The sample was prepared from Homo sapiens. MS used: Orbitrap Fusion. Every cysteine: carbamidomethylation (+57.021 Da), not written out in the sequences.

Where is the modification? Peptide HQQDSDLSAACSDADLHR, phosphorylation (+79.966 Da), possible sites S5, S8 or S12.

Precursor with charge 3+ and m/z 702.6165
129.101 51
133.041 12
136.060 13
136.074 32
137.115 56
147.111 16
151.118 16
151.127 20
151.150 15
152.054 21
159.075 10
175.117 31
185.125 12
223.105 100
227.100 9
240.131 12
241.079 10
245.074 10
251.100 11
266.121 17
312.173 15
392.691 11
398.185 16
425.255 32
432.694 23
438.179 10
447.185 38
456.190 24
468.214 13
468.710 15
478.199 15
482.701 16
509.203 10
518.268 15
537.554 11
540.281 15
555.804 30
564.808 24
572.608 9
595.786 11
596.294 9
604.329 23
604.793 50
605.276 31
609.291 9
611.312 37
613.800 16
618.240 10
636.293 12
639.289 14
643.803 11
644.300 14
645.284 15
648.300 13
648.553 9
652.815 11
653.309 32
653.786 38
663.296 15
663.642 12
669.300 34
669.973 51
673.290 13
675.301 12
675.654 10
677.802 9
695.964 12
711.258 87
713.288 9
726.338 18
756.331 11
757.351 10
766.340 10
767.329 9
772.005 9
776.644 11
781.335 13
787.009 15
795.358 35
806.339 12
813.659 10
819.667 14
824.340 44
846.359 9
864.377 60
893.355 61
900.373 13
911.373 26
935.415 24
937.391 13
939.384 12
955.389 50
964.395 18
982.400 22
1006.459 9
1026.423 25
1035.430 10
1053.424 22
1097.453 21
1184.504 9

There is a fit between b8++ at 456.190, b8 at 911.373 and b9 at 982.400 and S12, and none between b8++ at 456.190, b8 at 911.373 and b9 at 982.400 and S8. What is seen for b6 at 711.258, b7 at 824.340 and b8 at 911.373 fits S12 and does not fit S5. The residue carrying it is S12: HQQDSDLSAACS[+79.9663]DADLHR.

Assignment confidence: 99%
Ion assignments: 175.117 y1 | 312.173 y2 | 425.255 y3 | 540.281 y4 | 611.312 y5 | 726.338 y6 | 266.121 b2 | 509.203 b4 | 711.258 b6 | 824.340 b7 | 911.373 b8 | 456.190 b8++ | 982.400 b9 | 795.358 y7-H3PO4 | 398.185 y7-H3PO4++ | 955.389 y8-H3PO4 | 478.199 y8-H3PO4++ | 1026.423 y9-H3PO4 | 1097.453 y10-H3PO4 | 1184.504 y11-H3PO4 | 806.339 b7-H2O | 964.395 b9-H2O | 482.701 b9-H2O++ | 1035.430 b10-H2O | 133.041 C(cam) immonium